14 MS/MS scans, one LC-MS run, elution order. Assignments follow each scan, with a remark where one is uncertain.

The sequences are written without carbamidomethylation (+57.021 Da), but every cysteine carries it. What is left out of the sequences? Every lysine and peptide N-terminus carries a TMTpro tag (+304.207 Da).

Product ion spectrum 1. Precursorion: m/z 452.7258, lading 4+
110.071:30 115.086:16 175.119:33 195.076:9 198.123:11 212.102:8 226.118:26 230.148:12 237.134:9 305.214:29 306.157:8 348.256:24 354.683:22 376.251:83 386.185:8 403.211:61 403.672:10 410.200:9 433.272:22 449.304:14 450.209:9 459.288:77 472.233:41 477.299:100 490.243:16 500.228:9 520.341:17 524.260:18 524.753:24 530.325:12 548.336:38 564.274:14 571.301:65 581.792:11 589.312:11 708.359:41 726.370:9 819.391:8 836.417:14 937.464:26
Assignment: ATAPQTQHVS(+79.97)PMR, 99%
Organism: Homo sapiens
Fragment ions: immonium H (110.071), y(1) (175.119), internal PQ-CO (198.123), internal PQ (226.118), internal HV (237.134), whole tag (305.214), y(2) (306.157), a(1) (348.256), y(6)-H3PO4++ (354.683), b(1) (376.251), y(3)-NH3 (386.185), y(3) (403.211), y(6)++ (403.672), a(2) (449.304), b(2)-H2O (459.288), y(4)-H3PO4 (472.233), b(2) (477.299), a(3) (520.341), b(3)-H2O (530.325), b(3) (548.336), y(5)-H3PO4 (571.301), y(10)-H3PO4++ (581.792), y(6)-H3PO4 (708.359), y(7)-H3PO4 (836.417), y(8)-H3PO4 (937.464)

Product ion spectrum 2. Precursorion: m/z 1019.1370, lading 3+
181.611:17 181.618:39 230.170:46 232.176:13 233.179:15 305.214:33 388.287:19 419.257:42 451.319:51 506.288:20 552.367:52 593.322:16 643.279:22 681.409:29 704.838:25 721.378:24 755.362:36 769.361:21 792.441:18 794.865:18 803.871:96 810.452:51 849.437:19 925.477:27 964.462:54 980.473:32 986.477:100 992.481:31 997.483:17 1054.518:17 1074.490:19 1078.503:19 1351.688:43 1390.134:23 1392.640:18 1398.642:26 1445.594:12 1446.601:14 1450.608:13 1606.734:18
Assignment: NSSQQDNSSRES(+79.97)PSLEDEETK, 98%
Organism: Homo sapiens
Fragment ions: whole tag (305.214), b(1) (419.257), y(1) (451.319), b(2) (506.288), y(2) (552.367), b(3) (593.322), y(3) (681.409), b(10)++ (704.838), b(4) (721.378), b(11)++ (769.361), y(4)-H2O (792.441), b(12)-H3PO4++ (803.871), y(4) (810.452), b(5) (849.437), y(5) (925.477), b(6) (964.462), parent-H3PO4+++ (986.477), y(15)-H3PO4++ (997.483), y(6) (1054.518), b(17)-H3PO4++ (1074.490), b(7) (1078.503), y(9) (1351.688), b(12)-H3PO4 (1606.734)

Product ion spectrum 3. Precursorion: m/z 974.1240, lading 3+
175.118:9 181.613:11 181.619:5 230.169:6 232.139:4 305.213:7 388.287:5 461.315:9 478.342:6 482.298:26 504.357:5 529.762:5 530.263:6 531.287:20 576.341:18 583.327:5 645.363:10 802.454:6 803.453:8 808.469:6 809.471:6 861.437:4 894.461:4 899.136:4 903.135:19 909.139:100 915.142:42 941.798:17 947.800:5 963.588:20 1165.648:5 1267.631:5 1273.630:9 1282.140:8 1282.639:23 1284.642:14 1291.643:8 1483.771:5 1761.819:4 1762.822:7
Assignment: RDS(+79.97)SESQLAS(+79.97)TESDKPTTGR, 25%; or RDS(+79.97)SES(+79.97)QLASTESDKPTTGR, 15%; or RDS(+79.97)SESQLAST(+79.97)ESDKPTTGR, 10%; or RDSS(+79.97)ESQLAS(+79.97)TESDKPTTGR, 10%
The fragments leave the site open.
Fragment ions, assuming the first: y(1) (175.118), y(2) (232.139), whole tag (305.213), b(1) (461.315), y(6)++ (482.298), y(5) (531.287), b(2) (576.341), y(8)++ (583.327), b(3)-H3PO4 (645.363), b(5)-H3PO4 (861.437), y(6) (963.588), y(8) (1165.648)

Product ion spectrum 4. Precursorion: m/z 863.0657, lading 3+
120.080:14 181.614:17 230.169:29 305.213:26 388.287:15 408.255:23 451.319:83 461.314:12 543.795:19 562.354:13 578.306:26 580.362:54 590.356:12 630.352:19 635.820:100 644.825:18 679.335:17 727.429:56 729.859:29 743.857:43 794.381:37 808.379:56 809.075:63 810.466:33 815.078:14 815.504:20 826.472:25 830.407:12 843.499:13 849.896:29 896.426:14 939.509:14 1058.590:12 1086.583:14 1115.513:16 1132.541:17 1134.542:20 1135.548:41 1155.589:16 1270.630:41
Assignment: REGPVGGES(+79.97)DSEEM(+15.99)FEK, 95%
Organism: Homo sapiens
Fragment ions: immonium F (120.080), whole tag (305.213), y(1) (451.319), b(1) (461.314), b(8)++ (543.795), y(2)-H2O (562.354), b(9)-H3PO4++ (578.306), y(2) (580.362), b(2) (590.356), b(3)-NH3 (630.352), b(10)-H3PO4++ (635.820), b(11)-H3PO4++ (679.335), y(3) (727.429), b(12)-H3PO4++ (743.857), b(13)-H3PO4++ (808.379), y(4)-CH4SO (810.466), a(5) (815.504), b(5)-NH3 (826.472), parent-H3PO4+++ (830.407), b(5) (843.499), y(5)-CH4SO (939.509), a(8) (1058.590), b(8) (1086.583), y(6)-NH3 (1115.513), y(6) (1132.541), y(7)-CH4SO (1155.589), b(10)-H3PO4 (1270.630)

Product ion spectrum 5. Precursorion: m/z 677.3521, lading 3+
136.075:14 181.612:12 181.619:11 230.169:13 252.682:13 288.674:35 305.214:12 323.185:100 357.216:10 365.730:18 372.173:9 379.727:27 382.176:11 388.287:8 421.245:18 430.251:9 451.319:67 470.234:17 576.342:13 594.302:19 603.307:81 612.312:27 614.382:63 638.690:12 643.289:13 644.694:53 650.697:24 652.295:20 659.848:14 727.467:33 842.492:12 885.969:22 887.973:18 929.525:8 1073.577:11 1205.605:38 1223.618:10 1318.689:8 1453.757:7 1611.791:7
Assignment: RDS(+79.97)LTGSSDLYK, 99%
Organism: Homo sapiens
Fragment ions: immonium Y (136.075), b(2)++ (288.674), whole tag (305.214), b(3)-H3PO4++ (323.185), b(3)++ (372.173), b(4)-H3PO4++ (379.727), b(5)-H3PO4++ (430.251), y(1) (451.319), b(5)-H2O++ (470.234), b(2) (576.342), b(9)-H3PO4++ (603.307), y(2) (614.382), b(9)-H2O++ (643.289), parent-H3PO4+++ (644.694), b(9)++ (652.295), b(10)-H3PO4++ (659.848), y(3) (727.467), y(4) (842.492), y(5) (929.525), y(7) (1073.577), b(9)-H3PO4 (1205.605), b(10)-H3PO4 (1318.689)

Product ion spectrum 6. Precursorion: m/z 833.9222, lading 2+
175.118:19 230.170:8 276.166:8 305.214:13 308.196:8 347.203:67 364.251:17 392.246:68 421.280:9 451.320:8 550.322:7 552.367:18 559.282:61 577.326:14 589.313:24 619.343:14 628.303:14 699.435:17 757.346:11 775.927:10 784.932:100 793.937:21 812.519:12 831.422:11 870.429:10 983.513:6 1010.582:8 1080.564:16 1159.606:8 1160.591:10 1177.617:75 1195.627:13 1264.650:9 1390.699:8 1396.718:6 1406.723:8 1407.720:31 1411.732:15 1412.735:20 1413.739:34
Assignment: SPPLLES(+79.97)PDATR, 99%
Organism: Homo sapiens
Fragment ions: y(1) (175.118), y(2) (276.166), whole tag (305.214), internal PPL (308.196), y(3) (347.203), a(1) (364.251), b(1) (392.246), internal PPLL (421.280), internal PPLLE (550.322), y(5) (559.282), y(11)-H3PO4++ (589.313), y(6)-H3PO4 (628.303), b(4) (699.435), y(7)-H3PO4 (757.346), parent-H3PO4++ (784.932), b(5) (812.519), y(8)-H3PO4 (870.429), y(9)-H3PO4 (983.513), b(7)-H3PO4 (1010.582), y(10)-H3PO4 (1080.564), y(11)-H3PO4 (1177.617)

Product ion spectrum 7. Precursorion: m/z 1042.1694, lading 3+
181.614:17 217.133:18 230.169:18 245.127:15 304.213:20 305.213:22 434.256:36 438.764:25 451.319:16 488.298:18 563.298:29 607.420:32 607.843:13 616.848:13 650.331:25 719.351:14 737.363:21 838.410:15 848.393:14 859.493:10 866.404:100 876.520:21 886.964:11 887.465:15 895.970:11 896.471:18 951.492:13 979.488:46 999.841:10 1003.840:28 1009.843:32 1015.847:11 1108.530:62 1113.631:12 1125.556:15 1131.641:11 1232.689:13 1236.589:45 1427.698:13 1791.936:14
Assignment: EESSELEQPFAQDTS(+79.97)SVGPDRK, 50%; or EESSELEQPFAQDTSS(+79.97)VGPDRK, 40%
The fragments leave the site open.
Fragment ions, assuming the first: internal PF-CO (217.133), internal PF (245.127), y(2)++ (304.213), whole tag (305.213), b(1) (434.256), y(5)++ (438.764), y(1) (451.319), y(6)++ (488.298), b(2) (563.298), y(2) (607.420), y(9)-H3PO4++ (616.848), b(3) (650.331), b(4)-H2O (719.351), b(4) (737.363), a(5) (838.410), b(5)-H2O (848.393), y(5)-NH3 (859.493), b(5) (866.404), y(5) (876.520), y(14)-H3PO4++ (895.970), y(14)-H3PO4++ M+1 (896.471), a(6) (951.492), b(6) (979.488), b(7) (1108.530), y(8)-H3PO4 (1131.641), y(9)-H3PO4 (1232.689), b(8) (1236.589)

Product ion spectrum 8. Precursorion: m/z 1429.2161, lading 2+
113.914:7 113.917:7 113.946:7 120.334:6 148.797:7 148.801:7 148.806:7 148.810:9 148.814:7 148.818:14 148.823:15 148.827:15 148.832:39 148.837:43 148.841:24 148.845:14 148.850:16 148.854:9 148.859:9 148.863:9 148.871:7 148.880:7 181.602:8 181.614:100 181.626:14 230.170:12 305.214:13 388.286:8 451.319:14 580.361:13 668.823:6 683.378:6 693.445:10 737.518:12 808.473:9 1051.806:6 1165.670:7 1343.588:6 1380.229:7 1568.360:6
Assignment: KETES(+79.97)EAEDNLDDLEK, 60%; or KET(+79.97)ESEAEDNLDDLEK, 25%
The fragments leave the site open.
Organism: Homo sapiens
Fragment ions, assuming the first: whole tag (305.214), y(1) (451.319), y(2) (580.361), y(3) (693.445), b(1) (737.518), y(4) (808.473), b(5)-H3PO4 (1165.670), parent-H3PO4++ (1380.229)

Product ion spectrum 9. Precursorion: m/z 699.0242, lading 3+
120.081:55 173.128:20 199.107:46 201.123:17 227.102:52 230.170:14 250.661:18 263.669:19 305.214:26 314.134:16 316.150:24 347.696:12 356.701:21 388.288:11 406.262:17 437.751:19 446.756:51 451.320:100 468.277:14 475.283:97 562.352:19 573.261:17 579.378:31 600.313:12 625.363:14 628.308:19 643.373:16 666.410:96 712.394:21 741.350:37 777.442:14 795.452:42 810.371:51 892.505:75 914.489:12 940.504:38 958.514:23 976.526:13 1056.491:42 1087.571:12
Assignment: TS(+79.97)PASLDFPESQK, 99%
Organism: Homo sapiens
Fragment ions: immonium F (120.081), internal SL-CO (173.128), internal PE-CO (199.107), internal SL (201.123), internal PE (227.102), whole tag (305.214), internal PES (314.134), internal SLD (316.150), b(1) (406.262), y(5)-H2O++ (437.751), y(5)++ (446.756), y(1) (451.320), b(2)-H3PO4 (475.283), y(2)-NH3 (562.352), b(2) (573.261), y(2) (579.378), b(4)-H3PO4 (643.373), y(3) (666.410), b(4) (741.350), y(4)-H2O (777.442), y(4) (795.452), b(5)-H2O (810.371), y(5) (892.505), b(7)-H3PO4 (958.514), b(7) (1056.491)

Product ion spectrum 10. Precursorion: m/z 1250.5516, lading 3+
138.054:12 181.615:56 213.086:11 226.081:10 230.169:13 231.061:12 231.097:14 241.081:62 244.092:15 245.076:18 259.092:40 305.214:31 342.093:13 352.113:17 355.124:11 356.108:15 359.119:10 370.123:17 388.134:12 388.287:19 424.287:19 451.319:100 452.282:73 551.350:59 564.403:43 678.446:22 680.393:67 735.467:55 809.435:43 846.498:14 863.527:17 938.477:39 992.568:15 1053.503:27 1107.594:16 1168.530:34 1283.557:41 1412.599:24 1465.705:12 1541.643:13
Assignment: FVEEEDDDEEEEEENLDDQDEQGNLK, 99%
Organism: Homo sapiens
Fragment ions: internal EN-H2O (226.081), internal DD (231.061), internal EE-CO (231.097), internal EE-H2O (241.081), internal EN (244.092), internal ED (245.076), internal EE (259.092), whole tag (305.214), internal DDQ (359.119), internal EEE-H2O (370.123), internal EEE (388.134), a(1) (424.287), y(1) (451.319), b(1) (452.282), b(2) (551.350), y(2) (564.403), y(3) (678.446), b(3) (680.393), y(4) (735.467), b(4) (809.435), y(5)-NH3 (846.498), y(5) (863.527), b(5) (938.477), y(6) (992.568), b(6) (1053.503), y(7) (1107.594), b(7) (1168.530), b(8) (1283.557), b(9) (1412.599), y(10) (1465.705), b(10) (1541.643)

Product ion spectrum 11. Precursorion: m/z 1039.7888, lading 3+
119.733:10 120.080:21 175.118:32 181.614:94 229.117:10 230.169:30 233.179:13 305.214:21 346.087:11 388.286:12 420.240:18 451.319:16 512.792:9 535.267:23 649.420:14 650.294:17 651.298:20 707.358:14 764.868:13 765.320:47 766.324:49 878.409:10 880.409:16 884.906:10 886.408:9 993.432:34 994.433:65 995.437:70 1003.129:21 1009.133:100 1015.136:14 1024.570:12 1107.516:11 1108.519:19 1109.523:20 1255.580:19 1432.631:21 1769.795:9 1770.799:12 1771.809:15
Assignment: DDDDIDLFGSDDEEES(+79.97)EEAKR, 60%; or DDDDIDLFGS(+79.97)DDEEESEEAKR, 25%
The fragments leave the site open.
Organism: Homo sapiens
Fragment ions, assuming the first: immonium F (120.080), y(1) (175.118), whole tag (305.214), internal DDD (346.087), b(1) (420.240), b(2) (535.267), b(3) (650.294), b(4) (765.320), b(5) (878.409), b(6) (993.432)

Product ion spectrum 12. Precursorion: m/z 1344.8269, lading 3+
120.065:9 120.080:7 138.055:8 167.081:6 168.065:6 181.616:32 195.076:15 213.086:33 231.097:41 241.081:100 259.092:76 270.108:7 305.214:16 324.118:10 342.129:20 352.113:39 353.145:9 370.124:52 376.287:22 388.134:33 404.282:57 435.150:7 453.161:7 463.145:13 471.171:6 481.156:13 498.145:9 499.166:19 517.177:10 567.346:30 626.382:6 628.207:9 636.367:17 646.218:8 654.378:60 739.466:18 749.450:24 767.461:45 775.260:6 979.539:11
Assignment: VYSLPDGT(+79.97)FS(+79.97)SDEDEEEEEEEEEEEEEEET, 15%; or VYSLPDGT(+79.97)FSS(+79.97)DEDEEEEEEEEEEEEEEET, 15%; or VYSLPDGTFS(+79.97)S(+79.97)DEDEEEEEEEEEEEEEEET, 10%; or VYSLPDGT(+79.97)FSSDEDEEEEEEEEEEEEEEET(+79.97), 10%
The fragments leave the site open.
Fragment ions, assuming the first: y(1) (120.065), immonium F (120.080), y(2)-H2O (231.097), internal PDG (270.108), whole tag (305.214), internal EEE-H2O (370.124), a(1) (376.287), internal EEE (388.134), b(1) (404.282), internal EEEE (517.177), b(2) (567.346), a(3) (626.382), b(3)-H2O (636.367), b(3) (654.378), a(4) (739.466), b(4)-H2O (749.450), b(4) (767.461), b(6) (979.539)

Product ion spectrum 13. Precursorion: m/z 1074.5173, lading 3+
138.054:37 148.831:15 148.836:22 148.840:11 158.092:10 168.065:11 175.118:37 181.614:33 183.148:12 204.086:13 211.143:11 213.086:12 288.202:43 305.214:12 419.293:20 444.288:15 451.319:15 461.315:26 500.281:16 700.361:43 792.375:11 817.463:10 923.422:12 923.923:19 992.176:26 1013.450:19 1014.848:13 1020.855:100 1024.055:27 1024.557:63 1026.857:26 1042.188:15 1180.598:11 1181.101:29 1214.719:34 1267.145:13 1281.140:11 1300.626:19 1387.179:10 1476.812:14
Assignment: RPLFLAPDFDRWLDES(+79.97)DAEM(+15.99)ELR, 90%
Organism: Homo sapiens
Fragment ions: y(1)-NH3 (158.092), y(1) (175.118), y(2) (288.202), whole tag (305.214), b(1) (461.315), y(4)-CH4SO (500.281), y(6)-CH4SO (700.361), b(14)++ (1024.055), b(14)++ M+1 (1024.557), b(17)-H3PO4++ (1180.598), b(17)-H3PO4++ M+1 (1181.101), b(8) (1214.719), b(10) (1476.812)

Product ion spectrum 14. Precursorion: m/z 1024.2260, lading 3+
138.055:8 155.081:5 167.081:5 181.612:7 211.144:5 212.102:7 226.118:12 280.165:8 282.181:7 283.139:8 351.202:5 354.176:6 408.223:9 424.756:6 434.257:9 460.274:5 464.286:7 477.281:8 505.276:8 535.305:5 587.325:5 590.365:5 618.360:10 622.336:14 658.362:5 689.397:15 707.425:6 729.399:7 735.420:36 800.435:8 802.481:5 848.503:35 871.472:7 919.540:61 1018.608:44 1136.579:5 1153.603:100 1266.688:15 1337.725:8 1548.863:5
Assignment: ETSLLAVPGALS(+79.97)PLAIPNAAAAAAAAAAGR, 99%
Organism: Homo sapiens
Fragment ions: internal PG (155.081), internal PL (211.144), internal PN (212.102), internal PGA (226.118), internal PLA (282.181), internal PNA (283.139), internal PNAA (354.176), b(1) (434.257), b(2) (535.305), y(7) (587.325), b(3) (622.336), y(8) (658.362), a(4) (707.425), y(9) (729.399), b(4) (735.420), y(10) (800.435), b(5) (848.503), y(11) (871.472), b(6) (919.540), b(7) (1018.608), y(14)-NH3 (1136.579), y(14) (1153.603), y(15) (1266.688), y(16) (1337.725)

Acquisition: The sample was taken from Homo sapiens. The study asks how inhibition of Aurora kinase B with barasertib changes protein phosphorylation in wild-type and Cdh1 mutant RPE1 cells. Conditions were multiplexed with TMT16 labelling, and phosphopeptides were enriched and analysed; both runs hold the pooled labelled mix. Conditions of this sample: strain: RPE1; material: cells; tmt mix: wild type and Cdh1 mutant, barasertib and untreated. Peptides were produced with trypsin as the protease. The instrument in this experiment was Orbitrap Eclipse; ions were fragmented by HCD.